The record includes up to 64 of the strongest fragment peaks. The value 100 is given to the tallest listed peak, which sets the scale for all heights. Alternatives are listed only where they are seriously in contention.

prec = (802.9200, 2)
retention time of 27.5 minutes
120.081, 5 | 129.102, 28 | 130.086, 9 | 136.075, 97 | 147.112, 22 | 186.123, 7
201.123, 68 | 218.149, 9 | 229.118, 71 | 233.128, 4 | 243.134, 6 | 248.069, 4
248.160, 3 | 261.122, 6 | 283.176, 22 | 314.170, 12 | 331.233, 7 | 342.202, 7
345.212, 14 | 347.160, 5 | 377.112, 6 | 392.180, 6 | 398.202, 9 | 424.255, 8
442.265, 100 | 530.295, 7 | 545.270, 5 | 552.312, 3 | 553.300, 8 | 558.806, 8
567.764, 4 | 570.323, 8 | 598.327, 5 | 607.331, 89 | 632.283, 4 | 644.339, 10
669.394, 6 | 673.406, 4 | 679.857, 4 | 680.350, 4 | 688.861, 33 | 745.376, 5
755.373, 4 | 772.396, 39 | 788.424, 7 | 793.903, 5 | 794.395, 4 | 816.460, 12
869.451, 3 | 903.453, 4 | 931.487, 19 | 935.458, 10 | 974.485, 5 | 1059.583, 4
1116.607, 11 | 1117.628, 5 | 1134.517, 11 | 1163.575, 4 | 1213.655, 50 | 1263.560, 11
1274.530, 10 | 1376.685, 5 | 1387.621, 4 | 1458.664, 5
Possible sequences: {"DIYPGKDFVQPPTK": "confident"}
Protein's organism: Homo sapiens
Observed mass: 1603.825 Da
Residues the ladder does not order: D1-I2
Fragment ions: y1 at 147.112, y2 at 248.160, y3 at 345.212, y4 at 442.265, y5 at 570.323, y6 at 669.394, y7 at 816.460, y8 at 931.487, y9 at 1059.583, y9^2 at 530.295, y10 at 1116.607, y10^2 at 558.806, y11 at 1213.655, y11^2 at 607.331, y12^2 at 688.861, b2 at 229.118, b3 at 392.180, b10 at 1163.575, y1-H2O at 129.102, y1-NH3 at 130.086, y4-H2O at 424.255, y5-H2O at 552.312, y5-NH3 at 553.300, y11-H2O^2 at 598.327, y12-H2O^2 at 679.857, y12-NH3^2 at 680.350, a2 at 201.123, GK internal at 186.123, YP-CO internal at 233.128, YP internal at 261.122, PGK internal at 283.176, PGKD internal at 398.202, PGKDF internal at 545.270, PGKDFV internal at 644.339, imm. F at 120.081, imm. Y at 136.075

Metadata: The sample was taken from Homo sapiens. The sample: material: urine; clinical group: healthy; extract: protein fraction (ultrafiltration retentate, digested); fraction: fraction 6; method: LC-MS/MS, Q Exactive. Method used for fragmentation: HCD.